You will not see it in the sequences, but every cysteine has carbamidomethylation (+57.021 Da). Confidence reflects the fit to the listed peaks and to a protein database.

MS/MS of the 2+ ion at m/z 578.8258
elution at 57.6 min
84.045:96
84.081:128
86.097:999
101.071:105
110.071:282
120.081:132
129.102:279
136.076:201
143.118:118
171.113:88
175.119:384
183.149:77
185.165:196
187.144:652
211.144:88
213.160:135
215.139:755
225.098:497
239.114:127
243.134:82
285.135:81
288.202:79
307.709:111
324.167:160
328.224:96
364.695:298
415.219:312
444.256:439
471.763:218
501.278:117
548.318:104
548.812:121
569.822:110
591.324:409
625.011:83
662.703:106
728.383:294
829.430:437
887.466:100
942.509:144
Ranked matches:
- TLITHFPATR | 99%
Elemental formula: C53H85N15O14
Precursor mass error: -2.6 ppm
Bonds covered: 6 of 9
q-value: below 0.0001
Species: Nematostella vectensis
Peak assignments:
84.045:96 <n/a>
84.081:128 <n/a>
86.097:999 <Imm-L/I>
101.071:105 <n/a>
110.071:282 <Imm-H>
120.081:132 <Imm-F>
129.102:279 <n/a>
136.076:201 <n/a>
143.118:118 <n/a>
171.113:88 <n/a>
175.119:384 <y1>
183.149:77 <n/a>
185.165:196 <n/a>
187.144:652 <a2>
211.144:88 <n/a>
213.160:135 <n/a>
215.139:755 <b2>
225.098:497 <n/a>
239.114:127 <TH internal>
243.134:82 <n/a>
285.135:81 <HF internal>
288.202:79 <n/a>
307.709:111 <n/a>
324.167:160 <n/a>
328.224:96 <b3>
364.695:298 <y6++>
415.219:312 <y7++>
444.256:439 <y4>
471.763:218 <y8++>
501.278:117 <n/a>
548.318:104 <b5-H2O>
548.812:121 <n/a>
569.822:110 <p-H2O++>
591.324:409 <y5>
625.011:83 <n/a>
662.703:106 <n/a>
728.383:294 <y6>
829.430:437 <y7>
887.466:100 <n/a>
942.509:144 <y8>

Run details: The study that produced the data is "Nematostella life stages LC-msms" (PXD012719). The sample under study is from Nematostella vectensis. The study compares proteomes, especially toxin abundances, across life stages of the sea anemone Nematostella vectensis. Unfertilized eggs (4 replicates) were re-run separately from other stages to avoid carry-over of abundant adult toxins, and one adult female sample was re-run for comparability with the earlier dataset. The digest was prepared with trypsin. Acquisition: HCD on Q Exactive.